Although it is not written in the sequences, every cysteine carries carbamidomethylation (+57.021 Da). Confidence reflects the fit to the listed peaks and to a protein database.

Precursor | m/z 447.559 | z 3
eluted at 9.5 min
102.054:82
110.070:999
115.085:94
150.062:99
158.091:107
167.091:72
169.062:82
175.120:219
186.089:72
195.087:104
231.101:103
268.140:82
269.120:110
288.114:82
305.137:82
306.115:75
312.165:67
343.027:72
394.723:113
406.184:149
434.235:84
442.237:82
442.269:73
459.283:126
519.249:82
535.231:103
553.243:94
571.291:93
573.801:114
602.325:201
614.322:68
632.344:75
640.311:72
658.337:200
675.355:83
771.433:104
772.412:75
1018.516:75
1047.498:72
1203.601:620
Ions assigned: {"y1 +R": 175.120, "y3 +QR": 459.283, "y5 +SE": 675.355, "y6^2 +L": 394.723, "y8 +TE": 1018.516, "y9^2 +Q": 573.801, "y10 +G": 1203.601, "b2 +HG": 195.087, "b5 +QTE": 553.243, "y1-NH3": 158.091, "y4-NH3": 571.291, "y5-NH3": 658.337, "b3-H2O": 305.137, "b3-NH3": 306.115, "b4-H2O": 406.184, "b5-H2O": 535.231, "a2": 167.091, "int GQ": 186.089, "imm(E)": 102.054, "imm(H)": 110.070}
Proposed peptide: HGQTELSEQRR, confident, 99%
Monoisotopic mass: 1339.6593 Da
Share of listed intensity explained: 67%
Backbone bonds with an ion: 7 of 10
Order not shown by the fragments: T4-E5, S7-E8, Q9-R10

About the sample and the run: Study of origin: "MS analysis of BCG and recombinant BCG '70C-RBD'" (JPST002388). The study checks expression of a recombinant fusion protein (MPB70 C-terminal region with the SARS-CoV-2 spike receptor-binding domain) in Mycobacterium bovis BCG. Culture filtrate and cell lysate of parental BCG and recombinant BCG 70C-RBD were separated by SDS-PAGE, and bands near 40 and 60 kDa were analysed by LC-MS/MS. Recorded for this sample: organism: Mycobacterium bovis BCG; medium: Sauton medium; extract: SDS-PAGE gel band, in-gel trypsin digest. The proteins were cleaved with trypsin. The spectra were recorded on TripleTOF 5600.